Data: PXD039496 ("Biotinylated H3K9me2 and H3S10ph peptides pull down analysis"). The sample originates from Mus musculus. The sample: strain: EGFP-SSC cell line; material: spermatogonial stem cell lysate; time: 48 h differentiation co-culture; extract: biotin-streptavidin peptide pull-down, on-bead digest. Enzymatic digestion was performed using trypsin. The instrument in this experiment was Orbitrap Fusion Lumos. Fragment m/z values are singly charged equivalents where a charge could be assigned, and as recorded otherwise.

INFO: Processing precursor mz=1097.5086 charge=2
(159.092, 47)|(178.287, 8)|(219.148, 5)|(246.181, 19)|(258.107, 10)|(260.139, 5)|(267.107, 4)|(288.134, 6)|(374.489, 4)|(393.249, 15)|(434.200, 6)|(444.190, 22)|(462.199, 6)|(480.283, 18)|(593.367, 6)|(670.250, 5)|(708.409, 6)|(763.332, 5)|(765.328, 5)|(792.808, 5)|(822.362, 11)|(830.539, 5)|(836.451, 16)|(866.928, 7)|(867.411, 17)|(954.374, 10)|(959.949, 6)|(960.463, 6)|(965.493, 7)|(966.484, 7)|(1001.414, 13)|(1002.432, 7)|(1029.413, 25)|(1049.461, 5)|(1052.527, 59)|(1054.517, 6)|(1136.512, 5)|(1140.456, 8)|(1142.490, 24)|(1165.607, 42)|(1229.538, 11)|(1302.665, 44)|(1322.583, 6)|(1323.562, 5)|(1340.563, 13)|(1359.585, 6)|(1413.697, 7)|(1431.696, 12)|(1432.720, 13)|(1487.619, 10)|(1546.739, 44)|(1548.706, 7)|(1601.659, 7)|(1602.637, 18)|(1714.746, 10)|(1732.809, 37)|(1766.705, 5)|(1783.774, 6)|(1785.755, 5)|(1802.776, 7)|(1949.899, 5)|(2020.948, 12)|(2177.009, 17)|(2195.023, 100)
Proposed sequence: SSTWWDEHLSEENLSFVK (99%)
PTMs: none | Precursor mass error: +0.5 ppm | Share of listed intensity explained: 63% | Cleavages seen: 14 of 17 | Protein: Large ribosomal subunit protein uL3m (Mrpl3, Q99N95) | Location: 45-62 | Order taken from the database: S1-T3, V17-K18
Fragment annotation: {"y2+": 246.181, "y3+": 393.249, "y4+": 480.283, "y5+": 593.367, "y7+": 836.451, "y8+": 965.493, "y9+": 1052.527, "y10+": 1165.607, "y11+": 1302.665, "y12+": 1431.696, "y13+": 1546.739, "y14+": 1732.809, "y14++": 866.928, "y15++": 959.949, "b4+": 462.199, "b8+": 1029.413, "b9+": 1142.490, "b10+": 1229.538, "b12+": 1487.619, "b13+": 1601.659, "b14+": 1714.746, "y12-H2O+": 1413.697, "b3-H2O+": 258.107, "b4-H2O+": 444.190, "b11-H2O+": 1340.563, "b13-NH3++": 792.808, "b15-H2O+": 1783.774, "a8+": 1001.414, "int TW-CO": 260.139, "int EH": 267.107, "int TW": 288.134, "W immonium": 159.092}